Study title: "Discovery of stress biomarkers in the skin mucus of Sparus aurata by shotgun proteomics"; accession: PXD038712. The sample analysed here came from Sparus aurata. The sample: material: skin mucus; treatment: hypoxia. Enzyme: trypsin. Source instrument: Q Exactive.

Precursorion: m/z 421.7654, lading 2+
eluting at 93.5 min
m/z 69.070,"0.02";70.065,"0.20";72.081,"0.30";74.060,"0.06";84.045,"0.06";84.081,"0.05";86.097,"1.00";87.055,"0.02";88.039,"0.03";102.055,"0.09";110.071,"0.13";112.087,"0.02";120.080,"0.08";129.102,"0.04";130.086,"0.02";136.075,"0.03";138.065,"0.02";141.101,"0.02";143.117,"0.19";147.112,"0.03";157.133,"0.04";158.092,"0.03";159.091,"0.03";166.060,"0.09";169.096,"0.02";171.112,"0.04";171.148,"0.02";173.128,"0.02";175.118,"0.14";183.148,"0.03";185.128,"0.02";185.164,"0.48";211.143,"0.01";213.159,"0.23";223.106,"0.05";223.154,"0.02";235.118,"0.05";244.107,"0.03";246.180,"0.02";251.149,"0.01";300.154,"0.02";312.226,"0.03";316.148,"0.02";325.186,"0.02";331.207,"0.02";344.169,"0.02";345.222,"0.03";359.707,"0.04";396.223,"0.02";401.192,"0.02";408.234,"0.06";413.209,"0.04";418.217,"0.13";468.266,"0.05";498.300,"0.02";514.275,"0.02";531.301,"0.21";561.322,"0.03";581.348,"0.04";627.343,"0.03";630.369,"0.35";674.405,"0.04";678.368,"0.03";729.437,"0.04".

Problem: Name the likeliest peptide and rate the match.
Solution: LVVLGWR, very high

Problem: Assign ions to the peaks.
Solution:
Imm-V: 72.081
Imm-L/I: 86.097
Imm-R-NH3: 112.087
int. LG-CO: 143.117
y1-NH3+: 158.092
Imm-W: 159.091
int. LG: 171.112
y1+: 175.118
a2+: 185.164
b2+: 213.159
int. GW: 244.107
b3+: 312.226
y2-NH3+: 344.169
y3-NH3+: 401.192
y3+: 418.217
y4-NH3+: 514.275
y4+: 531.301
y5+: 630.369
y6+: 729.437

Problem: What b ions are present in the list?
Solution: b2 and b3.

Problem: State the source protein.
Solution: GTPase IMAP family member 9-like (gimap4, A0A671VU10), residues 38 to 44.

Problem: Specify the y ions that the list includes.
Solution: y1, y3, y4, y5 and y6.

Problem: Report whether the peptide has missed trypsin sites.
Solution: Missed cleavages: none.